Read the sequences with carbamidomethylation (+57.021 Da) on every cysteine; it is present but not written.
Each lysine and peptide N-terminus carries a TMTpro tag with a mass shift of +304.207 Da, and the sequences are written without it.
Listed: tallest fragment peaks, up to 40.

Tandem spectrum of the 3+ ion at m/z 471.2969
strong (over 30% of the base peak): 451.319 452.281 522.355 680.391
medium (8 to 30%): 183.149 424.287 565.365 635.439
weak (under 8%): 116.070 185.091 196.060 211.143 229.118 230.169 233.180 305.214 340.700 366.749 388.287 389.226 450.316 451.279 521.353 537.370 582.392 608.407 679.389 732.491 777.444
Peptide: FIDPLAK
How sure: 0.99
PTMs: only the fixed ones
Chemical formula: C55[13C]14H112N10[15N]4O16
Share of listed intensity explained: 88%
Backbone bonds with an ion: 6 of 6
Species: Homo sapiens
Precursor neutral mass: 1410.869 Da
Annotation: 451.319 y1 +K, 522.355 y2 +A, 635.439 y3 +L, 732.491 y4 +P, 366.749 y4²⁺, 452.281 b1 +F, 565.365 b2 +I, 680.391 b3 +D, 777.444 b4 +P, 424.287 a1, 537.370 a2, 183.149 internal-PL-CO, 211.143 internal-PL, 229.118 internal-ID, 305.214 whole tag

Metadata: The origin of the sample is Homo sapiens. Conditions of this sample: material: Merkel cell carcinoma cells. The enzyme used for digestion was trypsin. Instrument: Orbitrap Eclipse (fragmentation by HCD).